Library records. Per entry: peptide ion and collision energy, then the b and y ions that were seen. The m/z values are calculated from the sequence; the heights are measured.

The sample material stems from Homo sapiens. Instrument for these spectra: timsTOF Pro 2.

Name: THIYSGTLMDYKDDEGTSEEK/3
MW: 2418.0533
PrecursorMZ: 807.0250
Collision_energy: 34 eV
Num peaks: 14
239.114 420 b2
352.198 361 b3
405.198 653 y3
515.261 500 b4
650.781 430 y11²⁺
779.342 223 y7
820.867 460 b14²⁺
873.446 588 b8
952.907 999 y17²⁺
1009.396 267 y9
1034.439 277 y18²⁺
1090.981 544 y19²⁺
1119.514 208 b10
1137.491 346 y10

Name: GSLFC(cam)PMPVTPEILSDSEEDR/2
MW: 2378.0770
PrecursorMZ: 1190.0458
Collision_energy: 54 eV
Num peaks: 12
405.213 999 b4
548.231 441 y4
565.244 749 b5
635.263 331 y5
793.337 546 b7
837.322 517 y7
950.406 302 y8
989.458 197 b9
1063.490 558 y9
1090.506 529 b10
1390.633 128 y12
1586.754 378 y14

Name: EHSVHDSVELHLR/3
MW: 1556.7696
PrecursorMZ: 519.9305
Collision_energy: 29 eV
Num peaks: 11
288.203 766 y2
353.151 559 b6²⁺
396.667 635 b7²⁺
425.262 515 y3
453.209 999 b4
553.291 848 y9²⁺
667.389 459 y5
766.457 647 y6
853.489 138 y7
891.396 465 b8
968.516 283 y8

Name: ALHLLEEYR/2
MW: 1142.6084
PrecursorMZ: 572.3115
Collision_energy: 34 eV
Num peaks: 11
322.187 581 b3
338.182 101 y2
435.271 440 b4
467.225 247 y3
548.355 283 b5
596.267 368 y4
677.398 107 b6
709.352 642 y5
806.441 146 b7
822.436 999 y6
959.495 407 y7

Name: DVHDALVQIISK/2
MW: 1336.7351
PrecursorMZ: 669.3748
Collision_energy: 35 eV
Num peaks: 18
234.145 350 y2
347.229 486 y3
352.162 448 b3
460.313 274 y4
467.188 649 b4
538.226 420 b5
588.372 498 y5
651.310 999 b6
687.440 277 y6
750.378 715 b7
800.524 330 y7
871.561 378 y8
878.437 863 b8
986.588 508 y9
991.521 307 b9
1104.605 199 b10
1123.647 96 y10
1191.637 118 b11

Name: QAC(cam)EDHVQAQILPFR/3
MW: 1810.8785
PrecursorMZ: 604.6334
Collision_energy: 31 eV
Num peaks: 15
419.240 999 y3
532.324 393 y4
584.246 713 b10²⁺
604.849 658 y10²⁺
645.408 675 y5
662.362 346 y11²⁺
726.883 683 y12²⁺
741.262 376 b6
745.856 141 b13²⁺
773.467 286 y6
806.899 440 y13²⁺
840.331 563 b7
844.504 303 y7
972.562 252 y8
1071.631 278 y9

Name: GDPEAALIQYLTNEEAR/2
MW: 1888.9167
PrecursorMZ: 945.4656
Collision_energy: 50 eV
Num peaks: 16
375.199 473 y3
399.151 250 b4
470.188 246 b5
504.241 634 y4
541.225 999 b6
618.284 227 y5
654.309 492 b7
719.332 511 y6
767.393 447 b8
832.416 194 y7
895.452 280 b9
995.479 525 y8
1123.538 209 y9
1236.622 451 y10
1349.706 432 y11
1491.780 86 y13

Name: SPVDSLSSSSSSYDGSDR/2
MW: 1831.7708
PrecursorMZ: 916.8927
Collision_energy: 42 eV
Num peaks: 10
377.178 999 y3
399.187 787 b4
486.219 212 b5
599.304 954 b6
686.336 462 b7
712.290 779 y6
799.322 628 y7
1060.418 348 y10
1147.450 379 y11
1234.482 507 y12

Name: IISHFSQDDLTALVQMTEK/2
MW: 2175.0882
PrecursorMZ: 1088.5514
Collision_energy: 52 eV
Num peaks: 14
276.155 464 y2
377.203 605 y3
451.266 647 b4
508.244 999 y4
598.335 558 b5
636.302 727 y5
685.367 183 b6
735.371 436 y6
813.425 272 b7
848.455 206 y7
919.492 342 y8
928.452 328 b8
1328.648 314 b12
1441.732 347 b13

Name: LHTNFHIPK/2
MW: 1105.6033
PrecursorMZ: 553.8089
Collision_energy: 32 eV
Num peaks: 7
244.166 805 y2
352.198 552 b3
357.250 911 y3
466.241 664 b4
613.309 999 b5
750.368 999 b6
856.468 646 y7

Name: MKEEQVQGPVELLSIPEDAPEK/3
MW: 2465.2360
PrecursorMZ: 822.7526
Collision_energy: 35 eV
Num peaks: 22
393.187 687 y7²⁺
444.245 470 y4
518.228 165 b4
549.787 522 y10²⁺
563.782 494 b10²⁺
628.303 350 b11²⁺
684.845 435 b12²⁺
688.315 522 y6
720.385 326 y13²⁺
745.355 245 b6
768.911 505 y14²⁺
784.903 379 b14²⁺
785.368 999 y7
889.971 298 b16²⁺
898.452 266 y8
910.986 459 y17²⁺
930.435 266 b8
985.484 641 y9
1098.568 354 y10
1126.556 95 b10
1211.652 252 y11
1255.599 210 b11

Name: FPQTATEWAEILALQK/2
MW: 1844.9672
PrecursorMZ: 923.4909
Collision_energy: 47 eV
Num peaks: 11
388.255 711 y3
459.293 999 y4
545.272 844 b5
572.377 844 y5
646.320 814 b6
685.461 649 y6
885.540 618 y8
1032.479 649 b9
1071.620 669 y9
1161.521 124 b10
1200.662 690 y10

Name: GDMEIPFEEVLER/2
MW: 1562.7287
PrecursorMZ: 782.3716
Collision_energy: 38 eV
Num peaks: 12
304.096 175 b3
417.246 381 y3
433.139 734 b4
516.314 242 y4
546.223 181 b5
643.276 218 b6
645.357 344 y5
774.399 262 y6
921.468 454 y7
1018.520 999 y8
1131.604 548 y9
1260.647 67 y10